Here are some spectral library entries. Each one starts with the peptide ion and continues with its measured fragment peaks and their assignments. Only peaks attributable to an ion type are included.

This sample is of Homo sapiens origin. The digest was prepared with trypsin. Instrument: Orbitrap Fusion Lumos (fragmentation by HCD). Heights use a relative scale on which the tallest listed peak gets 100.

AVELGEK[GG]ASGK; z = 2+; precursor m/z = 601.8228
129.102 ... 5 = y(1)-18
143.117 ... 79 = a(2)
147.112 ... 6 = y(1)
171.112 ... 66 = b(2)
187.073 ... 6 = GE internal
204.135 ... 7 = y(2)
229.119 ... 8 = VE internal
291.170 ... 9 = y(3)
300.155 ... 54 = b(3)
362.203 ... 16 = y(4)
452.251 ... 8 = y(8)(2+)
507.765 ... 14 = y(9)-18(2+)
516.774 ... 8 = y(9)(2+)
604.343 ... 17 = y(5)
733.390 ... 7 = y(6)
790.406 ... 100 = y(7)
903.490 ... 50 = y(8)
1014.513 ... 12 = y(9)-18
1032.533 ... 47 = y(9)
Probability: 99%